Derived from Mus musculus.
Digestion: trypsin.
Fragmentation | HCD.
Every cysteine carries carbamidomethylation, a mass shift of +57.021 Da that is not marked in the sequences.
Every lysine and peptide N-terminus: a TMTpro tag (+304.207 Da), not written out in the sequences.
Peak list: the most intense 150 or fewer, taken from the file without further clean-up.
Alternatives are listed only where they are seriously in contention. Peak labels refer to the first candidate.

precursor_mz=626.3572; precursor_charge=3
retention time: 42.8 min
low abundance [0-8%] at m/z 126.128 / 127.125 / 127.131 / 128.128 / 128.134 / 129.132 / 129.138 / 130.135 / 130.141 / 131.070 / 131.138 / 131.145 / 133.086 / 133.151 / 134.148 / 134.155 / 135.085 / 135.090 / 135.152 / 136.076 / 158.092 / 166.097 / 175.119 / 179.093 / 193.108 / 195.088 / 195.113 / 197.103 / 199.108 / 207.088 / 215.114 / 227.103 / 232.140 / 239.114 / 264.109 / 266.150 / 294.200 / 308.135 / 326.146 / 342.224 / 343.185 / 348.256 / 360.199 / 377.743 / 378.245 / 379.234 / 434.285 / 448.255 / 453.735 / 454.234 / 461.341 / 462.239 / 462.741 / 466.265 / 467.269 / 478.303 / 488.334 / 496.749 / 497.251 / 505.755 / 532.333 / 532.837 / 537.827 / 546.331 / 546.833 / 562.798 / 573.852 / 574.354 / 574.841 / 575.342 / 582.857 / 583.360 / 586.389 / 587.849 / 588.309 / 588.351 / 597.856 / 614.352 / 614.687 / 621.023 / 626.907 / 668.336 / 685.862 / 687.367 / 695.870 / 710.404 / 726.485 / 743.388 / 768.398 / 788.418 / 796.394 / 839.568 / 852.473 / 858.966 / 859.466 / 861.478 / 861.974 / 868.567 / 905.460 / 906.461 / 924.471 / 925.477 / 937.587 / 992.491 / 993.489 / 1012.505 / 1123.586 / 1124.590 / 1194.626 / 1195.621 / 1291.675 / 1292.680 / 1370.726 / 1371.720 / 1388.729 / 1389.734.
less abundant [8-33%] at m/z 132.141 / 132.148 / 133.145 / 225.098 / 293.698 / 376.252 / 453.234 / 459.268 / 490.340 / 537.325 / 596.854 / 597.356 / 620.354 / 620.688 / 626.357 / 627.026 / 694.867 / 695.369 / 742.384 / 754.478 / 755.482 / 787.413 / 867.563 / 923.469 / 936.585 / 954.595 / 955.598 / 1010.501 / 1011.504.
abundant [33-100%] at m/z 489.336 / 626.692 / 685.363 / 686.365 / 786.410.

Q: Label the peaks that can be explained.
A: 175.12 -> y1 +R; 232.14 -> y2 +G; 360.20 -> y3 +Q; 459.27 -> y4 +V; 588.31 -> y5 +E; 685.36 -> y6 +P; 343.19 -> y6++; 786.41 -> y7 +T; 923.47 -> y8 +H; 462.24 -> y8++; 1010.50 -> y9 +S; 505.76 -> y9++; 1123.59 -> y10 +L; 1194.63 -> y11 +A; 1291.68 -> y12 +P; 1388.73 -> y13 +P; 694.87 -> y13++; 376.25 -> b1 +A; 489.34 -> b2 +L; 586.39 -> b3 +P; 754.48 -> b5 +PA; 867.56 -> b6 +L; 954.60 -> b7 +S; 546.33 -> b8++ +H; 596.85 -> b9++ +T; 158.09 -> y1-NH3; 215.11 -> y2-NH3; 668.34 -> y6-NH3; 768.40 -> y7-H2O; 905.46 -> y8-H2O; 453.23 -> y8-H2O++; 992.49 -> y9-H2O; 496.75 -> y9-H2O++; 1370.73 -> y13-H2O; 936.59 -> b7-H2O; 537.33 -> b8-H2O++; 587.85 -> b9-H2O++; 348.26 -> a1; 461.34 -> a2; 726.49 -> a5; 839.57 -> a6; 620.35 -> parent-H2O+++; 620.69 -> parent-NH3+++; 626.36 -> parent+++; 195.11 -> int. PP; 197.10 -> int. SH-CO; 199.11 -> int. TP; 207.09 -> int. SH-H2O; 225.10 -> int. SH; 227.10 -> int. PE; 239.11 -> int. HT; 266.15 -> int. PPA; 308.14 -> int. SHT-H2O; 326.15 -> int. SHT; 379.23 -> int. LPPA; 466.27 -> int. PPALS; 126.13 -> reporter ion; 127.13 -> reporter ion; 127.13 -> reporter ion; 128.13 -> reporter ion; 128.13 -> reporter ion; 129.13 -> reporter ion; 129.14 -> reporter ion; 130.14 -> reporter ion; 130.14 -> reporter ion; 131.14 -> reporter ion; 131.15 -> reporter ion; 132.14 -> reporter ion; 132.15 -> reporter ion; 133.15 -> reporter ion; 133.15 -> reporter ion; 134.15 -> reporter ion; 134.16 -> reporter ion; 135.15 -> reporter ion; 453.74 -> y8-H2O++ isotope; 454.23 -> y8-H2O++ 2nd isotope; 462.74 -> y8++ isotope; 467.27 -> int. PPALS isotope; 490.34 -> b2 isotope; 497.25 -> y9-H2O++ isotope; 537.83 -> b8-H2O++ isotope; 546.83 -> b8++ isotope; 588.35 -> b9-H2O++ isotope; 597.36 -> b9++ isotope; 597.86 -> b9++ 2nd isotope; 621.02 -> parent-NH3+++ isotope; 626.69 -> parent+++ isotope; 627.03 -> parent+++ 2nd isotope; 686.37 -> y6 isotope; 687.37 -> y6 2nd isotope; 695.37 -> y13++ isotope; 695.87 -> y13++ 2nd isotope; 755.48 -> b5 isotope; 787.41 -> y7 isotope; 788.42 -> y7 2nd isotope; 868.57 -> b6 isotope; 906.46 -> y8-H2O isotope; 924.47 -> y8 isotope; 925.48 -> y8 2nd isotope; 937.59 -> b7-H2O isotope; 955.60 -> b7 isotope; 993.49 -> y9-H2O isotope; 1011.50 -> y9 isotope; 1012.51 -> y9 2nd isotope; 1124.59 -> y10 isotope; 1195.62 -> y11 isotope; 1292.68 -> y12 isotope; 1371.72 -> y13-H2O isotope; 1389.73 -> y13 isotope

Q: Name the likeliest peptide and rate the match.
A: ALPPALSHTPEVQGR
Match confidence: 0.99

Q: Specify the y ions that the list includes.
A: y1, y2, y3, y4, y5, y6, y7, y8, y9, y10, y11, y12 and y13.

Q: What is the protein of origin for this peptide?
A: Spectrin beta chain (Sptbn2, Q68FG2), residues 812 to 826.

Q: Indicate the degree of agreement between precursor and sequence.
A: Calculated m/z: 626.3570; error: +0.3 ppm.

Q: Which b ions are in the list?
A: b1, b2, b3, b5, b6, b7, b8 and b9.